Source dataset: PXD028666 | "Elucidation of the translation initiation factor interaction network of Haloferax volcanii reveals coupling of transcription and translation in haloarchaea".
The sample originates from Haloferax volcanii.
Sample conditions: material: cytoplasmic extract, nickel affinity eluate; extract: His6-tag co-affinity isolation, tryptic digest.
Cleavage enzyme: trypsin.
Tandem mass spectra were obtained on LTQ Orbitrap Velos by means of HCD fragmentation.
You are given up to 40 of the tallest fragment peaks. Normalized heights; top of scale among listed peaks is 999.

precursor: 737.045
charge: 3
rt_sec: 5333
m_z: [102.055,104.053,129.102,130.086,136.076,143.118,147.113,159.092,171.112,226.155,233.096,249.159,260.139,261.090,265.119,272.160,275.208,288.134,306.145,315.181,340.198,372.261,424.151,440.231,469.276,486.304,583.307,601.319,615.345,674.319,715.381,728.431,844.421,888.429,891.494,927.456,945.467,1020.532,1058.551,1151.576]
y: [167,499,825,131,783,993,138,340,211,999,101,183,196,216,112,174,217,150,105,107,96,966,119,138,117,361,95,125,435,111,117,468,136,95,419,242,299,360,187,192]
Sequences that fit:
1) GITWKEETLMEYLENPKK | firm
Calculated monoisotopic mass: 2208.1137 Da; Share of listed intensity explained: 93%; Source protein: Cytochrome c (CYCS, P00004); Residues: 57-74; Measured neutral mass: 2208.113 Da; Residues the ladder does not order: G1-I2, W4-E6
Peak identities:
Imm-E	102.055
Imm-M	104.053
y1-18	129.102
y1-17	130.086
Imm-Y	136.076
a2	143.118
y1	147.113
Imm-W	159.092
b2	171.112
int. PK	226.155
int. ME-28	233.096
int. TW-28	260.139
int. ME	261.090
b3	272.160
y2	275.208
int. TW	288.134
int. WK	315.181
int. NPK	340.198
y3	372.261
int. MEY	424.151
b4-18	440.231
y4-17	469.276
y4	486.304
y5	615.345
b6	715.381
y6	728.431
b7	844.421
y7	891.494
b8-18	927.456
b8	945.467
y8	1020.532
b9	1058.551
y9	1151.576